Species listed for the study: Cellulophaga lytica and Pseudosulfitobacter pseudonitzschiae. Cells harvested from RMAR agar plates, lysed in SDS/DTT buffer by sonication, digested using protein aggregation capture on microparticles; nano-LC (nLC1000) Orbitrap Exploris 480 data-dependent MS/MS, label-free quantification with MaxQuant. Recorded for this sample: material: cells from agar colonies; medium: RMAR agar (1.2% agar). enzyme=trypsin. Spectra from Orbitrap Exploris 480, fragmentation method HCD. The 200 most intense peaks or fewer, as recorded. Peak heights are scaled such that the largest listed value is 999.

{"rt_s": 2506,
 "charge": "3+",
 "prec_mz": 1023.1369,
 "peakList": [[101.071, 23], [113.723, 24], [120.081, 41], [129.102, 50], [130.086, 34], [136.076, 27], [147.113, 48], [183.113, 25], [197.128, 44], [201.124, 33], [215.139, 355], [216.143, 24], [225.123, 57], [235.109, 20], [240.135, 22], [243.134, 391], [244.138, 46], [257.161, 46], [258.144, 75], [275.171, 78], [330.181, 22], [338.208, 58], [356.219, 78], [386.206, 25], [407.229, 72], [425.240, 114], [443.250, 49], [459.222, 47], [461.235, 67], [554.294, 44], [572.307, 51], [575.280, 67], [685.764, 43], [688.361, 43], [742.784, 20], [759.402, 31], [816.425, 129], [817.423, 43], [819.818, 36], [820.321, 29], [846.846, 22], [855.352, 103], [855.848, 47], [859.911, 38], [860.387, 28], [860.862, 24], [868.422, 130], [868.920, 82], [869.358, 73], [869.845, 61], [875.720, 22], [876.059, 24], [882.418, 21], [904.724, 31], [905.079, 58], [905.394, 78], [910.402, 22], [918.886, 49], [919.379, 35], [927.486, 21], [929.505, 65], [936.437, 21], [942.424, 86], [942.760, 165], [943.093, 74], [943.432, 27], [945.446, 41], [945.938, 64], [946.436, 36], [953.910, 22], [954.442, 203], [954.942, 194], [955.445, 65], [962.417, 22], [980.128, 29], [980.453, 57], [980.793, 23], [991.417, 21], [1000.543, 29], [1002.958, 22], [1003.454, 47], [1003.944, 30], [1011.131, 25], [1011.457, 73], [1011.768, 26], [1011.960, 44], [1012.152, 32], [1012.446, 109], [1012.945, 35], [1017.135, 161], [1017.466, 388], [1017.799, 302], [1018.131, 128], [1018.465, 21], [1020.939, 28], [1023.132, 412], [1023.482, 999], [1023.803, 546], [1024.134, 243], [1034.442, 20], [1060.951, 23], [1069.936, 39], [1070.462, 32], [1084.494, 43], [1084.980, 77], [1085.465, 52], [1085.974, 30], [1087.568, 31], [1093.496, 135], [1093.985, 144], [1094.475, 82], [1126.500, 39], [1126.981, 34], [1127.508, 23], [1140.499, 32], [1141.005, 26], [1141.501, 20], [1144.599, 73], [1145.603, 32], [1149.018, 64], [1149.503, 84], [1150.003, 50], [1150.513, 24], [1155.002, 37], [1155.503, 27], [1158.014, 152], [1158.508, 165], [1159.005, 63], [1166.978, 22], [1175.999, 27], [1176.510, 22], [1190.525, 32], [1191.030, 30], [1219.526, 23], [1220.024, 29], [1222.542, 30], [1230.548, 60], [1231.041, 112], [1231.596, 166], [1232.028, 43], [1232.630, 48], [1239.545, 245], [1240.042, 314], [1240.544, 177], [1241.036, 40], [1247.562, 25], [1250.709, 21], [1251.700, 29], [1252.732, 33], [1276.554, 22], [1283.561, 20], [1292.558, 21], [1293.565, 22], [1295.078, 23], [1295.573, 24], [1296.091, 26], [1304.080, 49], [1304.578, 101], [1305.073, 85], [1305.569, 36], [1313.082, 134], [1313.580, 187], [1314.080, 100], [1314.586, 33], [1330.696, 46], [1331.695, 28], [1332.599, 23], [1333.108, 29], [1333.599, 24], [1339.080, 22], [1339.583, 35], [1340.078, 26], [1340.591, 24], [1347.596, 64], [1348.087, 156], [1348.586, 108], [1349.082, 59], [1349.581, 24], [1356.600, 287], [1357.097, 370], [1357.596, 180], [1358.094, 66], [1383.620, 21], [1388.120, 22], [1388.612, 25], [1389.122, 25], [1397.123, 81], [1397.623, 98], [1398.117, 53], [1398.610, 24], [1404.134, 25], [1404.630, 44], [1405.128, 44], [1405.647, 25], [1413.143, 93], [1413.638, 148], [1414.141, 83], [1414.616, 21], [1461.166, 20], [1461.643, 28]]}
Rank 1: ELLSFYEYDGDNGPVVSGSALGALNGEQK + a calcium ion in place of two protons (+37.947 Da) (site open)
Confidence in the match: 0.90
Close rivals: nothing close
Protein match: Elongation factor Tu (tuf, F0RA37)
Location: 156-184
Measured neutral mass: 3066.389 Da
Annotated peaks: 101.071 imm(Q), 120.081 imm(F), 129.102 y1-18, 130.086 y1-17, 136.076 imm(Y), 147.113 y1, 183.113 internal LS-18, 197.128 internal PV, 201.124 internal LS, 215.139 a2, 216.143 a2 isotope, 225.123 b2-18, 235.109 internal SF, 243.134 b2, 244.138 b2 isotope, 257.161 y2-18, 258.144 y2-17, 275.171 y2, 338.208 b3-18, 356.219 b3, 386.206 y3-18, 425.240 b4-18, 443.250 b4, 461.235 y4, 572.307 b5-18, 575.280 y5, 688.361 y6, 759.402 y7, 816.425 y8, 817.423 y8 isotope, 882.418 b7, 929.505 y9, 942.424 y27(3+), 942.760 y27(3+) isotope, 943.093 y27(3+) 2nd isotope, 943.432 y27(3+) 3rd isotope, 945.446 y20-18(2+), 945.938 y20-17(2+), 946.436 y20-17(2+) isotope, 954.442 y20(2+), 954.942 y20(2+) isotope, 955.445 y20(2+) 2nd isotope, 1000.543 y10, 1002.958 y21-18(2+), 1003.454 y21-17(2+), 1017.135 p-18(3+), 1017.466 p-17(3+), 1017.799 p-17(3+) isotope, 1018.131 p-17(3+) 2nd isotope, 1018.465 p-17(3+) 3rd isotope, 1023.132 p(3+), 1084.494 y22-18(2+), 1084.980 y22-17(2+), 1087.568 y11, 1093.496 y22(2+), 1144.599 y12, 1145.603 y12 isotope, 1149.018 y23-18(2+), 1149.503 y23-17(2+), 1150.003 y23-17(2+) isotope, 1150.513 y23-17(2+) 2nd isotope, 1158.014 y23(2+), 1158.508 y23(2+) isotope, 1159.005 y23(2+) 2nd isotope, 1230.548 y24-18(2+), 1231.041 y24-17(2+), 1239.545 y24(2+), 1240.042 y24(2+) isotope, 1240.544 y24(2+) 2nd isotope, 1241.036 y24(2+) 3rd isotope, 1304.080 y25-18(2+), 1304.578 y25-17(2+), 1305.073 y25-17(2+) isotope, 1305.569 y25-17(2+) 2nd isotope, 1313.082 y25(2+), 1313.580 y25(2+) isotope, 1314.080 y25(2+) 2nd isotope, 1314.586 y25(2+) 3rd isotope, 1330.696 y14, 1331.695 y14 isotope, 1347.596 y26-18(2+), 1348.087 y26-17(2+), 1348.586 y26-17(2+) isotope, 1349.082 y26-17(2+) 2nd isotope, 1349.581 y26-17(2+) 3rd isotope, 1356.600 y26(2+), 1357.097 y26(2+) isotope, 1357.596 y26(2+) 2nd isotope, 1358.094 y26(2+) 3rd isotope, 1404.134 y27-18(2+), 1404.630 y27-18(2+) isotope, 1405.128 y27-18(2+) 2nd isotope, 1413.143 y27(2+), 1413.638 y27(2+) isotope, 1414.141 y27(2+) 2nd isotope, 1461.166 y28-17(2+)